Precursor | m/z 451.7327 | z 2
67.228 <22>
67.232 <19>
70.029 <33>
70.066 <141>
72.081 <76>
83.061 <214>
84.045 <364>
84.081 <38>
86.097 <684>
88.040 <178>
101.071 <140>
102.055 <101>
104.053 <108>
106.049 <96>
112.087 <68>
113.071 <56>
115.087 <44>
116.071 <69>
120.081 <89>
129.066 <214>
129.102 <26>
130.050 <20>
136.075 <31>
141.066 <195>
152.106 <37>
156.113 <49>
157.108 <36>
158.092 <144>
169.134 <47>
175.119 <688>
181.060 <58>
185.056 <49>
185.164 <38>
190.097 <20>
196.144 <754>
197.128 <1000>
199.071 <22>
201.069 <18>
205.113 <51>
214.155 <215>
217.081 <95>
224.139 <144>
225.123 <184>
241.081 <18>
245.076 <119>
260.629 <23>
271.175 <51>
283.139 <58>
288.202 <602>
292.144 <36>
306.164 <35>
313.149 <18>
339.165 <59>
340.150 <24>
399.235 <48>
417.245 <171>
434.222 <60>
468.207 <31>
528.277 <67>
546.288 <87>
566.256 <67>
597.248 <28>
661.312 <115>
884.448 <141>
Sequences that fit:
1. QLDEELR (confidence 99%)
Molecular formula: C37H63N11O15
Calculated mass: 901.4505 Da
Share of listed intensity explained: 52%
Neutral mass: 901.451 Da
Order taken from the database: Q1-L2
Explained peaks:
175.119  y1
288.202  y2
417.245  y3
546.288  y4
661.312  y5
157.108  y1-H2O
158.092  y1-NH3
271.175  y2-NH3
399.235  y3-H2O
528.277  y4-H2O
224.139  b2-H2O
225.123  b2-NH3
339.165  b3-H2O
340.150  b3-NH3
468.207  b4-H2O
597.248  b5-H2O
101.071  a1
214.155  a2
217.081  internal DE-CO
245.076  internal DE
84.045  imm. E-H2O
86.097  imm. L/I
88.040  imm. D
102.055  imm. E
112.087  imm. R-NH3

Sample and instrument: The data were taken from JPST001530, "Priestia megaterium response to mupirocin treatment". Sample species: Priestia megaterium NBRC 15308 = ATCC 14581. Sample details: strain: NBRC 15308 (ATCC 14581). Proteolysis was carried out with trypsin. Mass spectrometer: Q Exactive.